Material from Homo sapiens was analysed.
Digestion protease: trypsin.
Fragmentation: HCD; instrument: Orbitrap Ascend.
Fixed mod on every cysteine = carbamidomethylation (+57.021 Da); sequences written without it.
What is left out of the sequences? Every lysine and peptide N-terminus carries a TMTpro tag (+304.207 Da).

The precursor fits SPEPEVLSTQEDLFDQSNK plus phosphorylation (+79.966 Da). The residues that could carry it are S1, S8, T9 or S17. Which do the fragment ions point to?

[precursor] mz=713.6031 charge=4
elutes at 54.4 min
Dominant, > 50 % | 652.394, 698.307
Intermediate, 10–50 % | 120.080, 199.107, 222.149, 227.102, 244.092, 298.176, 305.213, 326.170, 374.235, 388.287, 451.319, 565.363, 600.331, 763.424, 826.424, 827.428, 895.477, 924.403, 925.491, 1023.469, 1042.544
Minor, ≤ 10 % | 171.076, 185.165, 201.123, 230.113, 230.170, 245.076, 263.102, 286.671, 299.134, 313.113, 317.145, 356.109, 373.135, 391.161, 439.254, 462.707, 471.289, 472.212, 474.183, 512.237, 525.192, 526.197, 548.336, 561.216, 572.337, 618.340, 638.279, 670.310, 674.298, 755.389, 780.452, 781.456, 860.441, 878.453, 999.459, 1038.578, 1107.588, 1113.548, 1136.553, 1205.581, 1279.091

The residue carrying it is S1: S(+79.97)PEPEVLSTQEDLFDQSNK. The ion evidence from b3 at 698.307, b5 at 924.403 and b6 at 1023.469 matches a modified S1 and not a modification on S8. The modification must be on S1, not on T9, to fit b3 at 698.307, b5 at 924.403 and b6 at 1023.469. Putting the modification on S1 matches y3 at 652.394, b3 at 698.307 and b5 at 924.403; putting it on S17 does not.

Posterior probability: 99%
Fragment ions: [(451.319, "y1"), (565.363, "y2"), (652.394, "y3"), (780.452, "y4"), (895.477, "y5"), (1042.544, "y6"), (472.212, "b1"), (698.307, "b3"), (924.403, "b5"), (1023.469, "b6"), (1136.553, "b7"), (548.336, "y2-NH3"), (763.424, "y4-NH3"), (878.453, "y5-NH3"), (471.289, "b2-H3PO4"), (600.331, "b3-H3PO4"), (826.424, "b5-H3PO4"), (925.491, "b6-H3PO4"), (1038.578, "b7-H3PO4"), (1205.581, "b8-H2O"), (670.310, "a3"), (199.107, "internal-PE-CO"), (201.123, "internal-LS"), (227.102, "internal-PE"), (230.113, "internal-TQ"), (244.092, "internal-DQ"), (245.076, "internal-ED"), (263.102, "internal-FD"), (299.134, "internal-STQ-H2O"), (317.145, "internal-STQ"), (326.170, "internal-PEV"), (373.135, "internal-QED"), (391.161, "internal-FDQ"), (439.254, "internal-PEVL"), (474.183, "internal-TQED"), (120.080, "imm(F)"), (305.213, "intact tag")]